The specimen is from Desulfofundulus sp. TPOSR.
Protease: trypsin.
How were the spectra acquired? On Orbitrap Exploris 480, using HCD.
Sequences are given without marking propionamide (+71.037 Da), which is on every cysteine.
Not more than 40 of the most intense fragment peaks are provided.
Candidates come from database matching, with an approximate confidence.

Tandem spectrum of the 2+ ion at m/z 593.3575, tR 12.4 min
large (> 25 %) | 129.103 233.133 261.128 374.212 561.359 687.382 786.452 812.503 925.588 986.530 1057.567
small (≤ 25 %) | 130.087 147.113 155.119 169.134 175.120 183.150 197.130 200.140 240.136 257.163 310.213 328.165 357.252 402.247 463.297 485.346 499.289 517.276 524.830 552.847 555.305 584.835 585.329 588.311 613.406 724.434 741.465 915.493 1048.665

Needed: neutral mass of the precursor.
1184.700 Da, which is the difference m/z − 1.00728 multiplied by 2.

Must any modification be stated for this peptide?
The answer is yes: oxidation on M1.

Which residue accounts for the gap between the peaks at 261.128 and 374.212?
For a gap of 113.084, the match is leucine or isoleucine (L/I), with residue mass 113.084.

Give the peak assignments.
* 147.113 = y1 +K
* 357.252 = y3 +PI
* 485.346 = y4 +K
* 613.406 = y5 +Q
* 741.465 = y6 +Q
* 812.503 = y7 +A
* 925.588 = y8 +I
* 463.297 = y8++
* 261.128 = b2 +M[+15.9949]I
* 374.212 = b3 +I
* 129.103 = y1-H2O
* 130.087 = y1-NH3
* 724.434 = y6-NH3
* 197.130 = b2-CH4SO
* 310.213 = b3-CH4SO
* 233.133 = a2
* 561.359 = prec-CH4SO++
* 257.163 = internal QK
* 328.165 = internal AQQ

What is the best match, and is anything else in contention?
M[+15.9949]IIAQQKPIK
Chance of being right: 99%
Another precursor seems to contribute: KAAEVVADQVR [z=2] - y1 175.120, b2 200.140, y3 402.247, b5 499.289, y4 517.276, y5 588.311, y6 687.382, y7 786.452, y8 915.493, y9 986.530, y10 1057.567